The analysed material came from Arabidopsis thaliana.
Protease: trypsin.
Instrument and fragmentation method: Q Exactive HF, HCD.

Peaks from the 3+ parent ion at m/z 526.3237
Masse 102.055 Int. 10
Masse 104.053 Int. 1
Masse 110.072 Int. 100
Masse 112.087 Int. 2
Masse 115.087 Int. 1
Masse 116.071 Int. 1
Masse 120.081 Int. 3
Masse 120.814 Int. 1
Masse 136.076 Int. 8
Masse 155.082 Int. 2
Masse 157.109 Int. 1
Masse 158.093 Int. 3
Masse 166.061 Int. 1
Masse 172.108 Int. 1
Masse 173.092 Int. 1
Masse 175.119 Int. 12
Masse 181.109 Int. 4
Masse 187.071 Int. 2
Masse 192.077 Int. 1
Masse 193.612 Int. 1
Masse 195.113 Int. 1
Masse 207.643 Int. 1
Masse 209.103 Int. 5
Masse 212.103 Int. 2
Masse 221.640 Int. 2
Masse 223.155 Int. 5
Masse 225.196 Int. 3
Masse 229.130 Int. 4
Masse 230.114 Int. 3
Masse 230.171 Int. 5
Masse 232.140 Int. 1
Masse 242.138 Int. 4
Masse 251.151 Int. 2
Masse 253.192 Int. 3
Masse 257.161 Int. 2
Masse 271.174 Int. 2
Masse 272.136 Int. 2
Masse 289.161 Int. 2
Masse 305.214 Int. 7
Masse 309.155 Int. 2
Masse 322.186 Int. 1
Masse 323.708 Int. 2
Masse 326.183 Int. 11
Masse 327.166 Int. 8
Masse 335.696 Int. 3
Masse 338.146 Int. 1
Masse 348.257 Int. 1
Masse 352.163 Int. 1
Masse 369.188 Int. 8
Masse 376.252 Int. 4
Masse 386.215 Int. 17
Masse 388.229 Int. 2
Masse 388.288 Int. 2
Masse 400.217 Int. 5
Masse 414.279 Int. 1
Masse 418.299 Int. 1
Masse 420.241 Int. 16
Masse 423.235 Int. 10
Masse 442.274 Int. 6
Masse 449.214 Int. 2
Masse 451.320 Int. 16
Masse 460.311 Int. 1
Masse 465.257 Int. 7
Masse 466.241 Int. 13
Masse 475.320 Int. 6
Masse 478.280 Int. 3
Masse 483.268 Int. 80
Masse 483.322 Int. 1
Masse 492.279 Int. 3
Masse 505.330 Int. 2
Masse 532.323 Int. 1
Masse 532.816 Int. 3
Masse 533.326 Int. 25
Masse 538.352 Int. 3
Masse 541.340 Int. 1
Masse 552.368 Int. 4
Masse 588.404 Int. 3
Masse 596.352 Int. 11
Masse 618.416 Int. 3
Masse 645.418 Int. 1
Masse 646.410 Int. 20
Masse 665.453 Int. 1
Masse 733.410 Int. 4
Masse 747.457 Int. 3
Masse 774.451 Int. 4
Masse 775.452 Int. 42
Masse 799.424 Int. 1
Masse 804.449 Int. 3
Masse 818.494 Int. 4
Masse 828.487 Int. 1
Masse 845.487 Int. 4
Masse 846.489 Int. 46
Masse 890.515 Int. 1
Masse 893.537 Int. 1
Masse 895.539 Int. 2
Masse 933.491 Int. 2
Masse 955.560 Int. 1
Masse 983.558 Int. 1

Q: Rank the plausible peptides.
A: (tmtpro)-HVEELLTK(tmtpro)
Match confidence: confident

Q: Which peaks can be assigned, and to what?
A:
y1: 451.320
y2: 552.368
y3: 665.453
b1: 442.274
b1++: 221.640
b2: 541.340
b2++: 271.174
b3++: 335.696
b4: 799.424
b4++: 400.217
a1: 414.279
Imm-E: 102.055
Imm-H: 110.072
tag ion: 305.214
Apparently also in the isolation window: (tmtpro)-DLLEAHIPPGGR [z=3] - y1 175.119, y2 232.140, y3 289.161, y4 386.215, y5 483.268, b2 533.326, y6 596.352, b3 646.410, y7 733.410, b4 775.452, y8 804.449, b5 846.489, y9 933.491